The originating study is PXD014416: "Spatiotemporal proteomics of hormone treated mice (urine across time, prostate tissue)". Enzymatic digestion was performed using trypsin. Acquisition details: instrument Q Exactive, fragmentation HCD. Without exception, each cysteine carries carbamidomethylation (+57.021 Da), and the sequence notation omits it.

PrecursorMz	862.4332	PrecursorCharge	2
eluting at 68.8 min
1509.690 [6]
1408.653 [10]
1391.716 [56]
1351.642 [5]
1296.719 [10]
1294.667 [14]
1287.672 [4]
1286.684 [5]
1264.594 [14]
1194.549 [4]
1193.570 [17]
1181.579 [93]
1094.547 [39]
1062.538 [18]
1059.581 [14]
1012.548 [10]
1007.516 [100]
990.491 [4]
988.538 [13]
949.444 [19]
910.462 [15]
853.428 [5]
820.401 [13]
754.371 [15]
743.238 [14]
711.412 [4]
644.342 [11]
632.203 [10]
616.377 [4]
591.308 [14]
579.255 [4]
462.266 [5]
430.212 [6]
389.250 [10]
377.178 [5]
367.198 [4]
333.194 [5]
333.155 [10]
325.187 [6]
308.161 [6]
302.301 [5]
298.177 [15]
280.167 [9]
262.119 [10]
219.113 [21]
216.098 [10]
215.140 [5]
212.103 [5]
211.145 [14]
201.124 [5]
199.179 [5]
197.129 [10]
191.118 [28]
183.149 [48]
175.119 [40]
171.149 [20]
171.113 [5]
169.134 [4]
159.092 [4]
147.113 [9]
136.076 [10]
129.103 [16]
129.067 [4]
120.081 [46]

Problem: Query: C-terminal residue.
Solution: R (arginine).

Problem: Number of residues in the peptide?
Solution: Number of residues: 16.

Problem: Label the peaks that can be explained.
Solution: 175.119 [y1 +R]; 462.266 [y4 +LSS]; 591.308 [y5 +E]; 754.371 [y6 +Y]; 910.462 [y8 +GV]; 1007.516 [y9 +P]; 1094.547 [y10 +S]; 1181.579 [y11 +S]; 1294.667 [y12 +I]; 1391.716 [y13 +P]; 219.113 [b2 +AF]; 333.155 [b3 +N]; 430.212 [b4 +P]; 990.491 [y9-NH3]; 191.118 [a2]; 183.149 [internal-PI-CO]; 201.124 [internal-IS]; 211.145 [internal-PI]; 212.103 [internal-NP]; 262.119 [internal-FN]; 280.167 [internal-PIS-H2O]; 298.177 [internal-PIS]; 325.187 [internal-NPI]; 120.081 [imm F]; 136.076 [imm Y]

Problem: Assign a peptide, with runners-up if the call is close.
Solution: AFNPISSPGVYELSSR (confidence 99%)

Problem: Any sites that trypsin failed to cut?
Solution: None were missed.

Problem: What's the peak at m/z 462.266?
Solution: At m/z 462.266: y4, corresponding to the last 4 residues (LSSR), charge 1+.

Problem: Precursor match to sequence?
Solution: theoretical_mz=862.4361; error=-3.4 ppm.

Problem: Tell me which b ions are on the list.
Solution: b2, b3 and b4.